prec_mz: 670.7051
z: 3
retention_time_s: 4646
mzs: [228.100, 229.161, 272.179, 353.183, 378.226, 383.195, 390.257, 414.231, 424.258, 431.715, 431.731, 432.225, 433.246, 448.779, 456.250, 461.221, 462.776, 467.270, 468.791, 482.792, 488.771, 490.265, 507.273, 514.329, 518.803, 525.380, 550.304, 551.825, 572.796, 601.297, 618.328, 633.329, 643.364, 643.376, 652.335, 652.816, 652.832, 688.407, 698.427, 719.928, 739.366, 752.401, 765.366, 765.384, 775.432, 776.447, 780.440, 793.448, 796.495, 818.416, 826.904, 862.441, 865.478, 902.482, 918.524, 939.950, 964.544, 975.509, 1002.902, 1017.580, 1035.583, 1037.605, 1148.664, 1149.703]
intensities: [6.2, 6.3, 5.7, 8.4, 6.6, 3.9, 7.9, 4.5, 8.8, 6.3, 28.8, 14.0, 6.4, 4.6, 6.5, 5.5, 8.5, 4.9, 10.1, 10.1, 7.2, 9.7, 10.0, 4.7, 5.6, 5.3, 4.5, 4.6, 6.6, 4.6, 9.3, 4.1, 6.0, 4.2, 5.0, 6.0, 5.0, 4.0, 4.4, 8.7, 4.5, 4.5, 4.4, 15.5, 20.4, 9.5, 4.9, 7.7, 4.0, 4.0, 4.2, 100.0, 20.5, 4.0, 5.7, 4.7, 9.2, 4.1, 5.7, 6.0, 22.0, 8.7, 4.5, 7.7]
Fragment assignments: {"y4": 490.27, "y5": 618.33, "y6": 765.38, "y6^2": 383.20, "y7": 862.44, "y7^2": 431.73, "y8": 975.51, "b3": 353.18, "b7": 752.40, "b8": 865.48, "b8^2": 433.25, "b9": 964.54, "b10": 1035.58, "b11": 1148.66, "y5-NH3": 601.30, "b10-H2O": 1017.58, "int DGKL": 414.23}
Putative peptide: (pyro)-QLQVDGKLVALPFQLDSR (confidence 99%)
Modifications: cyclisation to pyroglutamate on the N-terminus | Chemical formula: C91H148N24O27 | Species: Bos taurus | Order not shown by the fragments: Q1-Q3, V4-K7, L15-R18

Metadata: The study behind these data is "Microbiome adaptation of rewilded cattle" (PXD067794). Source species: Bos taurus. The study examines the gut microbiome of a herd of rewilded cattle foraging on forest plants, grasses and seaweeds, using metagenomics, metaproteomics and plant DNA sequencing. Faecal samples from one collection period were analysed by metaproteomics to see which forages are digested and how microbial functions look. Microbial cells washed off faeces with tert-butanol/Tween buffer, bead-beaten in SDS lysis buffer, cleaned by SDS-PAGE, in-gel trypsin digestion; nano-LC-MS/MS on a timsTOF Pro. Recorded for this sample: material: feces; setting: rewilded free-ranging herd, forest and coastal foraging; extract: microbial cell protein, in-gel tryptic digest. Digestion of the proteins employed trypsin. Instrument = timsTOF Pro.